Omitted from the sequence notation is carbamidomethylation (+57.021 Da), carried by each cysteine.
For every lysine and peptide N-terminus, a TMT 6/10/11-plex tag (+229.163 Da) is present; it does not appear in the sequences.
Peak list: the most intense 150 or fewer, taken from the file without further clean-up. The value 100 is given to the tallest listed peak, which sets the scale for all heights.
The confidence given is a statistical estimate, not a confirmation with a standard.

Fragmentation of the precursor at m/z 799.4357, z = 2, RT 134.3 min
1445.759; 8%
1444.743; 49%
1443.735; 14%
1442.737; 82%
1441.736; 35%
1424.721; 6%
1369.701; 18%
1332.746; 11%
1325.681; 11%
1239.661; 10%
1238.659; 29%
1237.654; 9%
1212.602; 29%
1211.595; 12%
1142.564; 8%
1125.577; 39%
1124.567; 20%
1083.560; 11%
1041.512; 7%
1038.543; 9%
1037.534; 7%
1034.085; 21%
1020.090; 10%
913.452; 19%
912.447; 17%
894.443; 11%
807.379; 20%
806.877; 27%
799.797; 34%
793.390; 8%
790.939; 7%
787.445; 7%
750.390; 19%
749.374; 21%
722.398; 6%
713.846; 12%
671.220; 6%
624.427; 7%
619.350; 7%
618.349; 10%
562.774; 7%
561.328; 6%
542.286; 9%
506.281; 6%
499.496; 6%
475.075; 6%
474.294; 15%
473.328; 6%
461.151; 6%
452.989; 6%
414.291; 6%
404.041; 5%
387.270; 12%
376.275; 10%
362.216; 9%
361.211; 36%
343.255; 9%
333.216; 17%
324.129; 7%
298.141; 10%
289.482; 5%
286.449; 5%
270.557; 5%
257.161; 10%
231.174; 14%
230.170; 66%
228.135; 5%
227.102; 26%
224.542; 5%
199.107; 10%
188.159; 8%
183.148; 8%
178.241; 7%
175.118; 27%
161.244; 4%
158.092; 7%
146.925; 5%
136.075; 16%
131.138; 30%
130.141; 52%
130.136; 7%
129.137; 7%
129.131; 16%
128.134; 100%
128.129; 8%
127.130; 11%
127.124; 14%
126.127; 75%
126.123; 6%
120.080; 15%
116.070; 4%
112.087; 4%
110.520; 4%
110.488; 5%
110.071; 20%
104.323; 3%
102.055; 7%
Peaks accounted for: 102.06 immonium E, 112.09 immonium R-NH3, 126.12 reporter ion, 126.13 reporter ion, 127.12 reporter ion, 127.13 reporter ion, 128.13 reporter ion, 128.13 reporter ion, 129.13 reporter ion, 129.14 reporter ion, 130.14 reporter ion, 130.14 reporter ion, 131.14 reporter ion, 136.08 immonium Y, 158.09 y1-NH3, 175.12 y1, 230.17 tag ion, 231.17 tag ion iso1, 257.16 y2-NH3, 333.22 a1, 361.21 b1, 362.22 b1 iso1, 387.27 y3, 474.29 b2, 561.33 b3, 618.35 b4, 619.35 b4 iso1, 749.37 b5, 894.44 b6-H2O, 912.45 b6, 913.45 b6 iso1, 1037.53 y9, 1038.54 y9 iso1, 1124.57 y10, 1211.60 b9, 1237.65 y11
Proposed peptide: MISGMYLGEIVR (high)
Theoretical neutral mass: 1596.8571 Da | Matched intensity: 47% | Backbone bonds with an ion: 8 of 11 | Neutral mass: 1596.857 Da

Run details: Species of origin: Felis catus. Experimental condition: material: kidney medulla. The sample was digested using trypsin. Data acquired on Orbitrap Fusion Lumos.